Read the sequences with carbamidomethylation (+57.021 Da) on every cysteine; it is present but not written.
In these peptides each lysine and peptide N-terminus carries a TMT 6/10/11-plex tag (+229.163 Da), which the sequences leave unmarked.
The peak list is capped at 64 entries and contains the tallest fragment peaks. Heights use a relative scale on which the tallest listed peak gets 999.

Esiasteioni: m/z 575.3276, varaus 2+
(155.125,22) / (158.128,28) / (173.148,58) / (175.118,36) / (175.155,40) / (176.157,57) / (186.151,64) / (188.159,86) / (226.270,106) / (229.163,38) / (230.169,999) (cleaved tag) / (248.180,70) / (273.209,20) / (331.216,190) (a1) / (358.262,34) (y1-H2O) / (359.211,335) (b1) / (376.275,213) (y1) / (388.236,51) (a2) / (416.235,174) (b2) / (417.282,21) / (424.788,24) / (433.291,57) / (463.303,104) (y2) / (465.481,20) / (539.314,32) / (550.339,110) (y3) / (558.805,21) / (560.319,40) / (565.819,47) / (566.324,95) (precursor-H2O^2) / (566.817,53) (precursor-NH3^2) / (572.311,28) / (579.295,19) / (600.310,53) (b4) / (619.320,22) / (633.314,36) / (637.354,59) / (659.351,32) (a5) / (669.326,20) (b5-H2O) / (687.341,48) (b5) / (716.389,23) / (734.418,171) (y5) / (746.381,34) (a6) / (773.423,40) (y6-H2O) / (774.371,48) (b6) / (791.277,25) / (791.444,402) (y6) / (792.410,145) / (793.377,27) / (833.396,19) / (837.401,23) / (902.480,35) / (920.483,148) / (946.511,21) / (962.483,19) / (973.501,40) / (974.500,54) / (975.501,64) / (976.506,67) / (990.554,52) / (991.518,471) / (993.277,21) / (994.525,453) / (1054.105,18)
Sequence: EGPSSSK
Est. probability: 0.95
Other possibilities: none found
PTMs: only the fixed ones
Molecular formula: C43[13C]8H86N10[15N]2O17
Theoretical neutral mass: 1148.6443 Da
Matched intensity: 54%
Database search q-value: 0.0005
Protein: Protein deacetylase HDAC6 (HDAC6, Q9UBN7)
Position in protein: 843-849
Species: Homo sapiens
Stretches of unproven order: P3-S4

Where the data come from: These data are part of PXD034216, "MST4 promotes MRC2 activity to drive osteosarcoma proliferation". The specimen is from Homo sapiens. Sample conditions: strain: SaOS-2; material: osteosarcoma cells; tmt mix: MST4 overexpression and empty vector control, three replicates each. Cleavage enzyme: trypsin. MS2 spectra: HCD, acquired on Orbitrap Fusion.